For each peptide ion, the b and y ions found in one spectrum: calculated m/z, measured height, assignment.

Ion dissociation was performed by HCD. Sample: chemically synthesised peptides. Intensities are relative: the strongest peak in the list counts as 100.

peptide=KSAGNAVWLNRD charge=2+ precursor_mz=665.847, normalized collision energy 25
  134.045:2 [y1]
  216.134:21 [b2]
  287.171:11 [b3]
  290.146:7 [y2]
  344.193:6 [b4]
  404.189:31 [y3]
  458.236:8 [b5]
  517.273:36 [y4]
  529.273:19 [b6]
  558.283:2 [y10++]
  599.328:51 [b11++]
  601.799:8 [y11++]
  628.341:41 [b7]
  703.352:100 [y5]
  802.421:51 [y6]
  814.421:13 [b8]
  873.458:32 [y7]
  927.505:9 [b9]
  987.501:14 [y8]
  1041.548:3 [b10]
  1044.522:29 [y9]
  1115.559:43 [y10]
  1202.591:76 [y11]

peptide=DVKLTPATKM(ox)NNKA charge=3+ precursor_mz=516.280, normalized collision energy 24
  215.103:24 [b2]
  218.150:6 [y2]
  327.695:9 [b6++]
  343.198:3 [b3]
  361.187:6 [y6++]
  363.213:6 [b7++]
  411.711:12 [y7++]
  413.737:6 [b8++]
  446.236:3 [y4]
  456.282:12 [b4]
  495.755:47 [y9++]
  546.279:38 [y10++]
  557.329:26 [b5]
  593.271:18 [y5]
  602.821:82 [y11++]
  608.324:6 [b11++]
  665.345:21 [b12++]
  666.869:100 [y12++]
  721.366:6 [y6]
  725.419:9 [b7]
  729.393:6 [b13++]
  822.414:6 [y7]
  826.467:6 [b8]

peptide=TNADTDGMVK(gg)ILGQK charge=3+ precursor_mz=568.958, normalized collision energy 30
  147.113:43 [y1]
  216.098:100 [b2]
  275.171:11 [y2]
  287.135:14 [b3]
  332.193:99 [y3]
  400.753:31 [y6++]
  402.162:7 [b4]
  445.277:73 [y4]
  450.287:28 [y7++]
  515.807:7 [y8++]
  544.318:28 [y9++]
  558.361:79 [y5]
  601.832:23 [y10++]
  652.356:43 [y11++]
  675.258:8 [b7]
  709.869:37 [y12++]
  745.388:80 [y13++]
  800.499:89 [y6]
  802.409:18 [y14++]
  806.299:12 [b8]
  899.567:57 [y7]
  905.367:8 [b9]
  1030.608:12 [y8]
  1087.629:24 [y9]
  1202.656:8 [y10]
  1303.704:5 [y11]

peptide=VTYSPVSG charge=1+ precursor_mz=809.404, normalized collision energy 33
  163.071:5 [y2]
  201.123:22 [b2]
  262.140:8 [y3]
  359.193:100 [y4]
  364.187:5 [b3]
  446.225:21 [y5]
  451.219:15 [b4]
  548.271:9 [b5]
  609.288:1 [y6]
  647.340:4 [b6]

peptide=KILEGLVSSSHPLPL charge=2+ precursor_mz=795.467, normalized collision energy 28
  132.102:2 [y1]
  229.155:100 [y2]
  242.186:8 [b2]
  342.239:3 [y3]
  355.270:7 [b3]
  439.292:15 [y4]
  484.313:8 [b4]
  541.334:2 [b5]
  576.325:35 [b11++]
  624.851:18 [b12++]
  654.419:8 [b6]
  663.382:2 [y6]
  681.393:94 [b13++]
  750.414:4 [y7]
  753.487:9 [b7]
  837.446:12 [y8]
  840.519:2 [b8]
  927.551:2 [b9]
  936.515:8 [y9]
  1014.583:5 [b10]
  1049.599:2 [y10]
  1106.620:10 [y11]
  1151.642:17 [b11]
  1235.663:7 [y12]
  1248.695:1 [b12]
  1348.747:7 [y13]
  1361.779:10 [b13]

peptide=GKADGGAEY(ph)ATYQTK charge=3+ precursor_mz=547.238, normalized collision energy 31
  147.113:14 [y1]
  186.124:17 [b2]
  248.160:43 [y2]
  257.161:4 [b3]
  320.669:8 [y5++]
  372.188:13 [b4]
  376.219:26 [y3]
  429.209:3 [b5]
  465.174:28 [b9++]
  486.231:20 [b6]
  539.282:87 [y4]
  542.223:11 [y8++]
  551.216:10 [b11++]
  557.268:54 [b7]
  640.330:100 [y5]
  686.310:68 [b8]
  711.367:62 [y6]
  929.340:37 [b9]
  954.397:49 [y7]
  1000.377:13 [b10]
  1083.439:12 [y8]
  1101.425:4 [b11]

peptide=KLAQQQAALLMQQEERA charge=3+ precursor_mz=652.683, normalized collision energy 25
  242.186:5 [b2]
  246.156:16 [y2]
  313.223:4 [b3]
  316.654:5 [y5++]
  349.203:11 [b6++]
  375.199:20 [y3]
  380.683:12 [y6++]
  384.722:22 [b7++]
  420.240:30 [b8++]
  441.282:5 [b4]
  446.203:32 [y7++]
  476.782:52 [b9++]
  502.745:17 [y8++]
  504.241:39 [y4]
  533.324:37 [b10++]
  559.287:9 [y9++]
  598.845:12 [b11++]
  632.300:62 [y5]
  662.874:6 [b12++]
  697.399:8 [b6]
  726.903:7 [b13++]
  760.358:89 [y6]
  768.436:12 [b7]
  839.473:59 [b8]
  891.399:100 [y7]
  952.557:98 [b9]
  1004.483:39 [y8]
  1065.641:45 [b10]
  1117.567:15 [y9]
  1196.682:9 [b11]

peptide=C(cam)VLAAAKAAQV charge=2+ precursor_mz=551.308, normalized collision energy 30
  118.086:5 [y1]
  246.145:4 [y2]
  260.106:100 [b2]
  317.182:1 [y3]
  373.190:36 [b3]
  388.219:2 [y4]
  428.739:2 [b9++]
  444.228:11 [b4]
  492.768:3 [b10++]
  515.265:4 [b5]
  516.314:10 [y5]
  586.302:4 [b6]
  587.351:19 [y6]
  658.388:35 [y7]
  714.397:1 [b7]
  729.425:49 [y8]
  785.434:4 [b8]
  842.509:62 [y9]
  856.471:7 [b9]
  941.578:2 [y10]
  984.530:3 [b10]